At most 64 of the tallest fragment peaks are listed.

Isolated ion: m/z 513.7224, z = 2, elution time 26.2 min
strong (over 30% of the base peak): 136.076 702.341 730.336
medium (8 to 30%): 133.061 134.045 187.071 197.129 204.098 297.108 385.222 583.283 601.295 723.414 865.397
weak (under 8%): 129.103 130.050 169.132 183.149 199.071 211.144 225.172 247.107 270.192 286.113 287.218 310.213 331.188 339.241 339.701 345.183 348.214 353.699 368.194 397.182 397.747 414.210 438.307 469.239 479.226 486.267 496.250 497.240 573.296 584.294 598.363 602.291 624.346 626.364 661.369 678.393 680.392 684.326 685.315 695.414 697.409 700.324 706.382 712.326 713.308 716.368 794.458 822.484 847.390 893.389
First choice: RLDESEYD
Probability: 95%
Other possibilities: n/a
PTMs: none
Precursor mass error: +0.1 ppm
Intensity explained: 56%
Bond coverage: 5 of 7
Measured neutral mass: 1025.430 Da
Residues whose order the peaks leave open: R1-L2, E4-S5
Fragment assignments: {"136.08": "immonium Y", "702.34": "a6", "730.34": "b6", "385.22": "b3", "134.05": "y1", "601.30": "b5", "297.11": "y2", "583.28": "b5-H2O", "573.30": "a5", "713.31": "b6-NH3", "712.33": "b6-H2O", "496.25": "b4-H2O", "368.19": "b3-NH3", "270.19": "b2", "497.24": "b4-NH3", "893.39": "b7"}

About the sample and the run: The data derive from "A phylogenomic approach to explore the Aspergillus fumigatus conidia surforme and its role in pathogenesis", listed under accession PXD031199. Experimental condition: material: conidial surface peptides (trypsin shaving); medium: potato dextrose agar. For digestion, trypsin was used. Spectra from Q Exactive HF.